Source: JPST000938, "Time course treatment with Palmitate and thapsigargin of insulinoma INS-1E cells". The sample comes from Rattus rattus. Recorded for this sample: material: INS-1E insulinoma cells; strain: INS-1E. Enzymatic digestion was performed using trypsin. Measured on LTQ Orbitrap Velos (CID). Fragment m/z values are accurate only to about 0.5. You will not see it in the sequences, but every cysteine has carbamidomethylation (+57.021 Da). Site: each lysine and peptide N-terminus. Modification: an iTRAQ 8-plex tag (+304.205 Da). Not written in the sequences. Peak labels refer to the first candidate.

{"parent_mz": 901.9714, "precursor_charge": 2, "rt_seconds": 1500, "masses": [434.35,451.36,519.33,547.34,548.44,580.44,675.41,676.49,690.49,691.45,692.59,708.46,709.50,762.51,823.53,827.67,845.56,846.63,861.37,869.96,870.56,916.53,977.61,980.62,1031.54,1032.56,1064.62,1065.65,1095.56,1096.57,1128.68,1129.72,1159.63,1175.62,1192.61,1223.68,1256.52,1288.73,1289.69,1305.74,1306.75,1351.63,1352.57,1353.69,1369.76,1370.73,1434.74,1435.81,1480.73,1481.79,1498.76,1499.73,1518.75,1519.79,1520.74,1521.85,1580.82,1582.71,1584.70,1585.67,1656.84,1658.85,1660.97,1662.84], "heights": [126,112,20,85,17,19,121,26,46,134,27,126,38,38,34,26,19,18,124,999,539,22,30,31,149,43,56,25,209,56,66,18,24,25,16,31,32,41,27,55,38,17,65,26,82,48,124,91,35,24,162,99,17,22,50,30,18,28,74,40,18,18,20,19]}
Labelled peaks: 434.35 -> b1 or y1-NH3, 451.36 -> y1, 519.33 -> a2, 547.34 -> b2, 548.44 -> b2 iso1, 580.44 -> y2, 675.41 -> b3, 676.49 -> b3 iso1, 690.49 -> y3-H2O, 691.45 -> y3-NH3, 692.59 -> y3-NH3 iso1, 708.46 -> y3, 709.50 -> y3 iso1, 762.51 -> b4, 823.53 -> y4, 980.62 -> b6, 1095.56 -> b7, 1096.57 -> b7 iso1, 1128.68 -> y7, 1129.72 -> y7 iso1, 1223.68 -> b8, 1256.52 -> y8, 1352.57 -> b9, 1353.69 -> b9 iso1, 1369.76 -> y9, 1370.73 -> y9 iso1
Top hit: ELQSM[Oxidation]ADQEK
Est. probability: 99%
Molecular formula: C61[13C]14H127N19[15N]2O27S | Error: -3.3 ppm | Intensity explained: 34% | Backbone bonds with an ion: 8 of 9 | From protein: Pyrroline-5-carboxylate reductase 2 (Pycr2, Q6AY23) | Precursor neutral mass: 1801.928 Da